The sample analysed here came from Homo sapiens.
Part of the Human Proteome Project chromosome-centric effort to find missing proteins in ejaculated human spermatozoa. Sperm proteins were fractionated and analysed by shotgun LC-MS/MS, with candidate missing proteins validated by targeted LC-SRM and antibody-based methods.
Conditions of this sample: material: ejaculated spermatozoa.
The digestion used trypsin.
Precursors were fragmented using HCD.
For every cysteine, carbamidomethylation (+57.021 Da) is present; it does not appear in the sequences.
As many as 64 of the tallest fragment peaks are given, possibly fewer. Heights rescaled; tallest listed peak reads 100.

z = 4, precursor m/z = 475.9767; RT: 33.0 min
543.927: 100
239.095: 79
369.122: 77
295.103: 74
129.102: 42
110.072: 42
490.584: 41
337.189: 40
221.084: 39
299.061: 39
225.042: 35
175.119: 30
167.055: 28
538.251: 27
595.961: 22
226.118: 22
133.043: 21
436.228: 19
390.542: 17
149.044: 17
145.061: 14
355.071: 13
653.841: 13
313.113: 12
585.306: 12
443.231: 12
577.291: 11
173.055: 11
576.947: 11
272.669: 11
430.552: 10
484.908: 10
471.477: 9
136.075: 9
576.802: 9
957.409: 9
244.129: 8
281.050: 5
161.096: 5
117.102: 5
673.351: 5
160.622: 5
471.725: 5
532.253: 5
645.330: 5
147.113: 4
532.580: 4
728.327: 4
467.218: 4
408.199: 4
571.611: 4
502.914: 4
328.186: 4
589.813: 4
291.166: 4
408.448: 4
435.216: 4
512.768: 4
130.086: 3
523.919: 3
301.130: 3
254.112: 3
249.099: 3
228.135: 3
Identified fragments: [(110.072, "immonium H"), (133.043, "immonium C(cam)"), (136.075, "immonium Y"), (145.061, "a2"), (173.055, "b2"), (175.119, "y1"), (244.129, "a3"), (254.112, "b3-H2O"), (272.669, "y4++"), (301.130, "internal-YH"), (328.186, "y5-H2O++"), (337.189, "y5++"), (390.542, "y9+++"), (408.199, "y12++++"), (408.448, "y12++++ M+1"), (436.228, "y10+++"), (443.231, "y7++"), (471.477, "parent-H2O++++"), (471.725, "parent-H2O++++ M+1"), (490.584, "y11+++"), (512.768, "y8-NH3++"), (543.927, "y12+++"), (576.802, "y9-NH3++"), (576.947, "y13+++"), (585.306, "y9++"), (595.961, "y14+++"), (645.330, "y10-NH3++"), (653.841, "y10++")]
Possible sequences:
  N(+0.98)GVCYHQRPDENVRR (confidence 99%)
Modifications: deamidation on N1 | Calculated mass: 1899.8758 Da | Precursor error: +1.0 ppm | Precursor neutral mass: 1899.878 Da | Residues whose order the peaks leave open: Q7-R8, P9-D10, N12-R14